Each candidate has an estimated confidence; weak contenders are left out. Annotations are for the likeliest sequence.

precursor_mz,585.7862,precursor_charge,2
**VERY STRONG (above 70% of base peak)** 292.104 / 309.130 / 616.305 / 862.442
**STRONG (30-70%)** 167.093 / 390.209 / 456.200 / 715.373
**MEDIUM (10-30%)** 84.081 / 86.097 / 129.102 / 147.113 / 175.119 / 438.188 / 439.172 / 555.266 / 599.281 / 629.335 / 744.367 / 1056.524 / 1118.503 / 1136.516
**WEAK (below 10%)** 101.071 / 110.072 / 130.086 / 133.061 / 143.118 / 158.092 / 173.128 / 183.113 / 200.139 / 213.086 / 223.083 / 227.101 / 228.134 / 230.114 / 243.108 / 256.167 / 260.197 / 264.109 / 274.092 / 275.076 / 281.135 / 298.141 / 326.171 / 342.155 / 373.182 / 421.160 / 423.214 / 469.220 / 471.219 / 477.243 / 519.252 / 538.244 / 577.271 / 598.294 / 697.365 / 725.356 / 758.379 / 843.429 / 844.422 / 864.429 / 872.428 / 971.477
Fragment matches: 110.072 Imm-H, 158.092 y1-NH3, 175.119 y1, 227.101 int. PE, 281.135 a2, 292.104 b2-NH3, 298.141 int. PEA, 309.130 b2, 326.171 int. VPE, 342.155 int. H(cam)F, 373.182 y4-NH3, 390.209 y4, 423.214 y8-NH3^2+, 438.188 b3-H2O, 439.172 b3-NH3, 456.200 b3, 519.252 y5, 538.244 b4-NH3, 555.266 b4, 577.271 p-NH3^2+, 598.294 y6-H2O, 599.281 y6-NH3, 616.305 y6, 697.365 y7-H2O, 715.373 y7, 862.442 y8, 1056.524 y9
Best match: NH(cam)FVPEAGSR
Estimated probability: 75%
Other candidates: (cam)-NHFVPEAGSR 10%
Positional isomers that this scan does not fully resolve.

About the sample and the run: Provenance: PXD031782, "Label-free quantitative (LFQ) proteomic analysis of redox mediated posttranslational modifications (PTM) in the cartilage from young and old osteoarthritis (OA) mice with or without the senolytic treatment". Organism(s): Mus musculus. Conditions of this sample: strain: C57BL/6; material: knee joint cartilage; health: osteoarthritis (anterior cruciate ligament transection). The sample was digested using trypsin. Spectrometer: Q Exactive HF.